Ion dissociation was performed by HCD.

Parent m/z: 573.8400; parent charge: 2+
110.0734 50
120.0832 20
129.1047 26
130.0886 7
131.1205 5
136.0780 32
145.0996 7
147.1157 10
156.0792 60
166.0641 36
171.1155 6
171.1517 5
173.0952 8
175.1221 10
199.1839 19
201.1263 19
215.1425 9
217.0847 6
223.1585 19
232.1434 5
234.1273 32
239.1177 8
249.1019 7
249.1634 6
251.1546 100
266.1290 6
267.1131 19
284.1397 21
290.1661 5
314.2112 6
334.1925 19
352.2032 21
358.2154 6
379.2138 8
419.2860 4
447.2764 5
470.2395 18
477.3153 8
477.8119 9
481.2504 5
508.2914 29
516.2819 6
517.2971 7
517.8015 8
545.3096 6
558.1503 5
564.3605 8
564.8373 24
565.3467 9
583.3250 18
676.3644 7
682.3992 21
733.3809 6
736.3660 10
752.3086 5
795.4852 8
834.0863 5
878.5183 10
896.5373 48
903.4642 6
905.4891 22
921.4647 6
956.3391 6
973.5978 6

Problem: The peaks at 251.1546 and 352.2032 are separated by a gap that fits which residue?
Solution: That is a gap of 101.0486, so it matches threonine (T) (residue mass 101.0477).

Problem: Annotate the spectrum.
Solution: 156.0792 -> y1+ +H; 284.1397 -> y2+ +Q; 470.2395 -> y4+ +SV; 583.3250 -> y5+ +I; 682.3992 -> y6+ +V; 795.4852 -> y7+ +I; 896.5373 -> y8+ +T; 517.2971 -> y9++ +H; 251.1546 -> b2+ +IH; 352.2032 -> b3+ +T; 564.3605 -> b5+ +IV; 266.1290 -> y2-H2O+; 267.1131 -> y2-NH3+; 878.5183 -> y8-H2O+; 508.2914 -> y9-H2O++; 334.1925 -> b3-H2O+; 447.2764 -> b4-H2O+; 973.5978 -> b9-H2O+; 223.1585 -> a2+; 564.8373 -> p-H2O++; 201.1263 -> int IS; 215.1425 -> int TI; 239.1177 -> int HT; 314.2112 -> int TIV; 110.0734 -> imm H; 517.8015 -> y9++ isotope

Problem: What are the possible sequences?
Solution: IHTIVISVQH - near certain, 99%

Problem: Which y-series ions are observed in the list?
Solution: y1, y2, y4, y5, y6, y7, y8 and y9.

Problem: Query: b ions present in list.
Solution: b2, b3 and b5.

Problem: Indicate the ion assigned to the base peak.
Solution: The ion at m/z 251.1546 is b2+, corresponding to the first 2 residues (IH), charge 1+.